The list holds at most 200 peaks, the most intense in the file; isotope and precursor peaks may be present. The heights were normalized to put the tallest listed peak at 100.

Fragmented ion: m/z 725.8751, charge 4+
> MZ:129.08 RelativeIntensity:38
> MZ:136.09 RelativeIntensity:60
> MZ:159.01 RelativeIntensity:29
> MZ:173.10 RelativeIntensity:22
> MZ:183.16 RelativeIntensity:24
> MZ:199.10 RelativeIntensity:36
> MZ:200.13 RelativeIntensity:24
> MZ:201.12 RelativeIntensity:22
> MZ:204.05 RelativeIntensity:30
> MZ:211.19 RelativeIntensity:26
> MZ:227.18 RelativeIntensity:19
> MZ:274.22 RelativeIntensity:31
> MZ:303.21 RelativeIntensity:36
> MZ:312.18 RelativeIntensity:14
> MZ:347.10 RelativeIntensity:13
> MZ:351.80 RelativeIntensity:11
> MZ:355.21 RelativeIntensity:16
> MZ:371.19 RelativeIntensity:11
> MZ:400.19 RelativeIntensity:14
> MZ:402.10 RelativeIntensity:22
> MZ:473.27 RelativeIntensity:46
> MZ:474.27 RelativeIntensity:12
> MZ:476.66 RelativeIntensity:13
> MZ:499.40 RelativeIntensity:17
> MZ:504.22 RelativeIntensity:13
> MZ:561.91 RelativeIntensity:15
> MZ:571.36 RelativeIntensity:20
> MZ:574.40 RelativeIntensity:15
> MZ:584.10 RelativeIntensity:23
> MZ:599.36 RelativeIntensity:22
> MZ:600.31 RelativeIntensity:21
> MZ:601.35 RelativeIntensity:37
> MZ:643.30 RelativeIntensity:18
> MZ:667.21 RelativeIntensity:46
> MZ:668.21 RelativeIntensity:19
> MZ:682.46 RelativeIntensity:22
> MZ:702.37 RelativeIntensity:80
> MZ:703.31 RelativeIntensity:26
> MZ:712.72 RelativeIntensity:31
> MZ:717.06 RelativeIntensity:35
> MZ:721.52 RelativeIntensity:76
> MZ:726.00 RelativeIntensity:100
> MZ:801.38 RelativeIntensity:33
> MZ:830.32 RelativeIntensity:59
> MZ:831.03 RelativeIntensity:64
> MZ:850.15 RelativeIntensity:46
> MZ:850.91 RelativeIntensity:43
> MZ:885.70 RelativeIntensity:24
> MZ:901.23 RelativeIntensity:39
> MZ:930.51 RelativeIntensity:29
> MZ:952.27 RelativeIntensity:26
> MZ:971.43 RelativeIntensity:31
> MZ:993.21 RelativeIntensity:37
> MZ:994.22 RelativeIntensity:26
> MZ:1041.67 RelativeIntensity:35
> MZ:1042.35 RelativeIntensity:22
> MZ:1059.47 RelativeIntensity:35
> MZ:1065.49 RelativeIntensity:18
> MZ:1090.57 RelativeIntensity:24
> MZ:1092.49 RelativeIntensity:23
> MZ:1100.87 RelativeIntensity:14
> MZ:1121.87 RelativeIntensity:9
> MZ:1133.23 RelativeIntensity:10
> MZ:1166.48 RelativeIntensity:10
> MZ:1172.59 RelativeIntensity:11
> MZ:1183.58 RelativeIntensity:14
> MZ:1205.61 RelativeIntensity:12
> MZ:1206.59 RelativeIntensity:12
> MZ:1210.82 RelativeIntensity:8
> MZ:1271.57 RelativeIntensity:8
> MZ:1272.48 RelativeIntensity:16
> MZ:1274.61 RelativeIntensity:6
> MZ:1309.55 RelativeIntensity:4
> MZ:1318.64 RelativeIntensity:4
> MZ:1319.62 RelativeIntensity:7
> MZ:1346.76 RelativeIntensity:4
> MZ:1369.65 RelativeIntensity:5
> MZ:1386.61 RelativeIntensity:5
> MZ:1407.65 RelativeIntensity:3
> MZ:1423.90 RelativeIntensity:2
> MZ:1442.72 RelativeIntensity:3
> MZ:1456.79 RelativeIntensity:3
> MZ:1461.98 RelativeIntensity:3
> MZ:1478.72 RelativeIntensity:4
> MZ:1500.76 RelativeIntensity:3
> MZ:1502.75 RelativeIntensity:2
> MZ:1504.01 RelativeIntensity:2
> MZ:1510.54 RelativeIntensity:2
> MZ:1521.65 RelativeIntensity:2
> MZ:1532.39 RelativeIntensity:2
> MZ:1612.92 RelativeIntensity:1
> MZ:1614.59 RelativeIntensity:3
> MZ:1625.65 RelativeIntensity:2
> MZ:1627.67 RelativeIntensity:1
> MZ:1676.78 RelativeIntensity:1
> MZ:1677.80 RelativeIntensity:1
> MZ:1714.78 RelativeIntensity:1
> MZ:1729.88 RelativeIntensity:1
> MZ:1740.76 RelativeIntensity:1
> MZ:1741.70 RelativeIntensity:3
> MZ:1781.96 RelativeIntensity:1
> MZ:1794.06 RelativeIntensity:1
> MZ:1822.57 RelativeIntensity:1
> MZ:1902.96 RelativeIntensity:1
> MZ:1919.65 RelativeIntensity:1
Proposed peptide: QASLEATEKSDEPKDVIEEVTQAVVGK
Match confidence: 98%
Alternatives: nothing close
PTMs: none
Elemental formula: C123H206N32O48
Calculated monoisotopic mass: 2899.4662 Da
Mass error: +1.7 ppm
Matched intensity: 35%
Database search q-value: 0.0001
Source protein: Golgb1 protein (Golgb1, B2RWW2)
Residues: 1758-1784
Protein's organism: Mus musculus
Residues whose order the peaks leave open: Q1-A2, S3-L4, E5-T7, K9-V16, G26-K27
Peak labels:
204.05	y2
303.21	y3
402.10	y4
473.27	y5
601.35	y6
702.37	y7
351.80	y7^2
801.38	y8
930.51	y9
1059.47	y10
1172.59	y11
1100.87	y20^2
901.23	y25^3
400.19	b4
830.32	b8
129.08	y1-H2O
1272.48	b12-NH3
1041.67	b19-H2O^2
1205.61	b22-H2O^2
721.52	parent-H2O^4
474.27	y5 13C
703.31	y7 13C

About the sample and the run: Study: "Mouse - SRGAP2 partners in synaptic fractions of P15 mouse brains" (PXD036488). Sample origin: Mus musculus. Recorded for this sample: strain: Swiss; material: brain synaptic membrane fraction; time: postnatal day 15; extract: co-immunoprecipitation, on-bead tryptic digest. The protease used was trypsin. The fragmentation method was HCD, and the measurements were made on Orbitrap Fusion. Fragment m/z values are accurate only to about 0.5.